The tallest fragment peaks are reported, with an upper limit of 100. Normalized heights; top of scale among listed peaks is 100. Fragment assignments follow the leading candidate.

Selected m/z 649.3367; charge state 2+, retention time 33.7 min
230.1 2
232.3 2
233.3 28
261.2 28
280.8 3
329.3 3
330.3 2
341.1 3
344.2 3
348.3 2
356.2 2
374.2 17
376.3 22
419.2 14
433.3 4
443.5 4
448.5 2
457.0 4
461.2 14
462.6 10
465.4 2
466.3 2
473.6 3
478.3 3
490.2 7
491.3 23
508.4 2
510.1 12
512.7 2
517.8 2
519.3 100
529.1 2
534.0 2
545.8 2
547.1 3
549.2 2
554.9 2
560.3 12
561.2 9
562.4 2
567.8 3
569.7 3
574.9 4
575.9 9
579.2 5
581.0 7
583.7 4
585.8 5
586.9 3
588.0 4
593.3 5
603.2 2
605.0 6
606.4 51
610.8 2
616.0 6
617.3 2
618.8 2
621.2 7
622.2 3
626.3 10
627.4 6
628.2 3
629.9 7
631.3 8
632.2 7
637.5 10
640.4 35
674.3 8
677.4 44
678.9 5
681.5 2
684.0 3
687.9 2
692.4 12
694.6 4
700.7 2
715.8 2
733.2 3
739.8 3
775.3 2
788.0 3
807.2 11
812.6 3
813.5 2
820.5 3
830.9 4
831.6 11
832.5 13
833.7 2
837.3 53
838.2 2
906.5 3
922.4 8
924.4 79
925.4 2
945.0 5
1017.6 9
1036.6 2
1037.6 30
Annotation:
* 519.3 = y7^2
* 924.4 = y6
* 837.3 = y5
* 606.4 = y3
* 677.4 = y4
* 640.4 = parent-H2O^2
* 1037.6 = y7
* 261.2 = b2
* 491.3 = y2
* 376.3 = y1
* 374.2 = b3
* 461.2 = b4
* 419.2 = y5^2
* 692.4 = b6
* 462.6 = y6^2
* 575.9 = y8^2
* 922.4 = b8
* 674.3 = b6-H2O
* 621.2 = b5
* 622.2 = b5 M+1
* 356.2 = b3-H2O
* 925.4 = y6 M+1
* 838.2 = y5 M+1
Top candidate: FILSC[Carbamidomethyl]ADDK[TMT6plex]
P(correct): 0.99
Modified residues: carbamidomethylation on C5 and a TMT 6/10/11-plex tag on K9
Elemental formula: C54[13C]4H93N12[15N]O18S
Monoisotopic mass: 1296.6587 Da
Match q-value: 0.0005
Neutral mass: 1296.659 Da

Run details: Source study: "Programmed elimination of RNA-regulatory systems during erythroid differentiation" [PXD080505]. The study covers Homo sapiens and Mus musculus. Sample details: material: sorted blood reticulocytes; method: TMT multiplexed, SPS-MS3 with FAIMS; fraction: BPRP fraction 03. The enzyme used for digestion was trypsin. Fragment ions were generated by CID. Fragment masses are of low resolution, good to about 0.5 m/z.